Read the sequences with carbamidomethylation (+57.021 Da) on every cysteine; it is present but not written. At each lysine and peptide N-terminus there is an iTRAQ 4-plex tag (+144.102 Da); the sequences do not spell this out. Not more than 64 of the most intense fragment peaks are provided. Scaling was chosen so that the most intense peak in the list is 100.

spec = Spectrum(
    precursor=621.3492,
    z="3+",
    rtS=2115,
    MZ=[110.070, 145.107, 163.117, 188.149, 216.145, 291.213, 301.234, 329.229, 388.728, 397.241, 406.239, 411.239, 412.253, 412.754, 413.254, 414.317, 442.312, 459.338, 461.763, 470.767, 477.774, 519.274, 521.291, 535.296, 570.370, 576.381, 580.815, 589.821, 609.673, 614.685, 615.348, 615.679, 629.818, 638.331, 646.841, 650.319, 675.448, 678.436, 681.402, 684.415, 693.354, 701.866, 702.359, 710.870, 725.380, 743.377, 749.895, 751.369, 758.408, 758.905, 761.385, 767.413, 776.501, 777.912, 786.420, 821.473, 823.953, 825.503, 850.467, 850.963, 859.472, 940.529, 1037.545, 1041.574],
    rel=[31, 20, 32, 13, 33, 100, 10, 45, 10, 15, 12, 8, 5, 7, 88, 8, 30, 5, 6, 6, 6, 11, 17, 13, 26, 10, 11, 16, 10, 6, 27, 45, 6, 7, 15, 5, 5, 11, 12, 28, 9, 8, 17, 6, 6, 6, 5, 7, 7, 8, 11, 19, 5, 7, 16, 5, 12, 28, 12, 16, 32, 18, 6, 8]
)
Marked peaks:
- y1, 291.21
- y4^2, 413.25
- precursor-NH3^3, 615.68
- b2, 329.23
- b1, 216.15
- imm H, 110.07
- b3, 442.31
- y4, 825.50
- b5, 684.42
- precursor-H2O^3, 615.35
- b4, 570.37
- cleaved tag, 145.11
- y10^2, 767.41
- y5, 940.53
- y6^2, 521.29
- y9-NH3^2, 702.36
- y7^2, 589.82
- b11^2, 786.42
- y8^2, 646.84
- DFK internal, 535.30
- a1, 188.15
- y2, 406.24
- y11^2, 823.95
- b8^2, 519.27
- y3, 678.44
- y7-H2O^2, 580.82
- a2, 301.23
- y6, 1041.57
- b6^2, 411.24
- a3, 414.32
- y10-NH3^2, 758.91
- y9-H2O^2, 701.87
- y8-NH3^2, 638.33
- y10-H2O^2, 758.41
- b11-NH3^2, 777.91
- y5^2, 470.77
- b7^2, 461.76
- y9^2, 710.87
- b8, 1037.55
- DFKD internal, 650.32
- b6, 821.47
Interpretation: AILQNHTDFKDK (prob. 0.99)
Modified residues: only the fixed ones; Formula: C75[13C]9H136N21[15N]3O23; Error: -8.9 ppm; Observed mass: 1861.026 Da; Residues the ladder does not order: none

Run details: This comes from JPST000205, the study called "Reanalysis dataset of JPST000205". The sample material stems from Homo sapiens. Sample details: strain: HCT116; material: cells; health: colorectal cancer; itraq mix: metastatic clone (116, 117) vs non-metastatic parent clone (114, 115). enzyme=trypsin. Spectra were acquired on LTQ Orbitrap Velos.